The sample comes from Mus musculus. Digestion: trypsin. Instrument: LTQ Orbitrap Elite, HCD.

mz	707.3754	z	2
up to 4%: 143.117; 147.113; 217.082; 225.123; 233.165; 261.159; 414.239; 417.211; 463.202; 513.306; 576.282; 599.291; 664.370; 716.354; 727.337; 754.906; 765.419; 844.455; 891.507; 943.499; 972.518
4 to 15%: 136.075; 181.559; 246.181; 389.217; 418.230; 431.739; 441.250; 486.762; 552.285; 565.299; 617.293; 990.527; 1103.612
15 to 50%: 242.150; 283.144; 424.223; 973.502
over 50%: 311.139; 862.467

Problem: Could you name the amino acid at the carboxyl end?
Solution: Residue: lysine (K).

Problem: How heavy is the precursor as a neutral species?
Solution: In daltons, 1412.736, from (m/z − 1.00728) × 2.

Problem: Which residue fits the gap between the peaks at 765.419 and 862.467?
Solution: A difference of 97.048 is observed; it matches proline (P), residue mass 97.053.

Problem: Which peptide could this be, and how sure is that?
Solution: YFIQPTVFGDVK
Chance of being right: 99%
Not ruled out: none

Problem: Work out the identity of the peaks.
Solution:
136.075: imm Y
147.113: y1
233.165: int. FI-CO
242.150: int. IQ
246.181: y2
261.159: int. FI
283.144: a2
311.139: b2
389.217: int. FIQ
418.230: y4
424.223: b3
431.739: y8++
486.762: y9-H2O++
552.285: b4
565.299: y5
617.293: int. PTVFGD
664.370: y6
765.419: y7
844.455: y8-H2O
862.467: y8
972.518: y9-H2O
973.502: y9-NH3
990.527: y9
1103.612: y10

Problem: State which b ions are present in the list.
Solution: b2, b3 and b4.

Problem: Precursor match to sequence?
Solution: Theoretical m/z 707.3743; mass error +1.6 ppm.

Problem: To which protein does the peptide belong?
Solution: Aldehyde dehydrogenase, mitochondrial (Aldh2, P47738), residues 398 to 409.